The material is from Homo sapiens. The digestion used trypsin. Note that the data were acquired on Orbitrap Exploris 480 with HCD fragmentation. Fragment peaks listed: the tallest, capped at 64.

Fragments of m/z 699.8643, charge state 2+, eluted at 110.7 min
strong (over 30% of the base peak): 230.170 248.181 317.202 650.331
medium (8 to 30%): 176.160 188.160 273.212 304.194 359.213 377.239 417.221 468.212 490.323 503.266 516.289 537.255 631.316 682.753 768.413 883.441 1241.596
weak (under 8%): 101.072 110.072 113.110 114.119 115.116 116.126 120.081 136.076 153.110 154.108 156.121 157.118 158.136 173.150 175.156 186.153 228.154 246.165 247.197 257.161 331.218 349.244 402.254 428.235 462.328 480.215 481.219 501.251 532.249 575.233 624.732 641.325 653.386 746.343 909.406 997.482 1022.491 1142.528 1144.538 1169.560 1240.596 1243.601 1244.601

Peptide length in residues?
Residues: 9.

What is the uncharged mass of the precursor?
1397.714 Da [(m/z − 1.00728) × 2].

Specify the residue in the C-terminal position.
That is valine (V).

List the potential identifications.
(tmt)-FLYDDNQRV, confident

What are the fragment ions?
ion	m/z
intact tag	230.170
y4+	516.289
b5+	883.441
b4+	768.413
b1+	377.239
y5+	631.316
b2+	490.323
a1+	349.244
y8+	1022.491
b3+	653.386
b8++	641.325
y7+	909.406
immonium Y	136.076
b6+	997.482
immonium F	120.081
y2-NH3+	257.161
immonium Q	101.072
a2+	462.328
y6+	746.343

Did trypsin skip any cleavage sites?
The peptide has 1, after R8.

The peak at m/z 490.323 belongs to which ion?
At m/z 490.323: b2+, corresponding to the first 2 residues (FL), charge 1+.

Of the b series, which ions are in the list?
b1, b2, b3, b4, b5, b6 and b8.

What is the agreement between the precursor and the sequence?
The error is -0.1 ppm, given a calculated m/z of 699.8644.